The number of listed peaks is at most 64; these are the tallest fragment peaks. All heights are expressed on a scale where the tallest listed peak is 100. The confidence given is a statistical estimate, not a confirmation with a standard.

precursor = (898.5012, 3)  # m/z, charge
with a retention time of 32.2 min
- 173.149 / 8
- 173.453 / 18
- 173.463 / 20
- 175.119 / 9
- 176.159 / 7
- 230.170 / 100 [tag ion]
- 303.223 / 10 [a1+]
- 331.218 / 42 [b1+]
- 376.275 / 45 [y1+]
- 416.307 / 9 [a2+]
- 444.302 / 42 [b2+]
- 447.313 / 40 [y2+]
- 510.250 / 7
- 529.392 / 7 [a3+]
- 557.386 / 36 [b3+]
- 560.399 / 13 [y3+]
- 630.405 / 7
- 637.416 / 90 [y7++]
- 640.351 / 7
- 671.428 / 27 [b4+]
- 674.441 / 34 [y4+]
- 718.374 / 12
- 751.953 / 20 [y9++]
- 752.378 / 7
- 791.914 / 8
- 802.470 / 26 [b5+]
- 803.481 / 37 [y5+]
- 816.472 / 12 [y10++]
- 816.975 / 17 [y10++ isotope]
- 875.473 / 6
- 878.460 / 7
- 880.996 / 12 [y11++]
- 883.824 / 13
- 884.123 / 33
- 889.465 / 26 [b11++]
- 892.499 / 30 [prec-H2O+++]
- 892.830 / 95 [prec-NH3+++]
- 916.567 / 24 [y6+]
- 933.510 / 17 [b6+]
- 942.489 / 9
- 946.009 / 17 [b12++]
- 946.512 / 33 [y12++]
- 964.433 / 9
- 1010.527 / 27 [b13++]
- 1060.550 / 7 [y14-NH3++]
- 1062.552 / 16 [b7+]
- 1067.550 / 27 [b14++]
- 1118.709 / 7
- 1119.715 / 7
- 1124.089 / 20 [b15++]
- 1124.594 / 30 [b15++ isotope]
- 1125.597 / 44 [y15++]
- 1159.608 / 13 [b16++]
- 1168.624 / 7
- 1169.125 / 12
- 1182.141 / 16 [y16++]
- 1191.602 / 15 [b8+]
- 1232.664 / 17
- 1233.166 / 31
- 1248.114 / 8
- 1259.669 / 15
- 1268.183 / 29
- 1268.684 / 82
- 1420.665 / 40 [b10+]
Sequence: [TMT6plex]-TILNMMEENDK[TMT6plex]LENIAK[TMT6plex]
Confidence: 99%
Mods: a TMT 6/10/11-plex tag on the N-terminus, a TMT 6/10/11-plex tag on K11 and a TMT 6/10/11-plex tag on K17
Theoretical neutral mass: 2692.4748 Da
Mass error: +2.6 ppm
Backbone bonds with an ion: 15 of 16
Protein: Cilia- and flagella-associated protein 43 (CFAP43, Q8NDM7)
Protein positions: 820-836
Protein's organism: Homo sapiens
Precursor neutral mass: 2692.482 Da
Order taken from the database: N9-D10

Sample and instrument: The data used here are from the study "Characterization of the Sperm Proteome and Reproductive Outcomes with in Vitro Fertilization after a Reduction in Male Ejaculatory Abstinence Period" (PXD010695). The sample is from Homo sapiens. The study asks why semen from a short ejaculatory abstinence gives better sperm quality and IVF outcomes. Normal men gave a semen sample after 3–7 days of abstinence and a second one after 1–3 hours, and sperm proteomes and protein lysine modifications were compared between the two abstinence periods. Sample details: material: sperm from semen; clinical group: normal. The sample was digested using trypsin. The mass spectrometer used was Orbitrap Fusion, with HCD as the fragmentation method.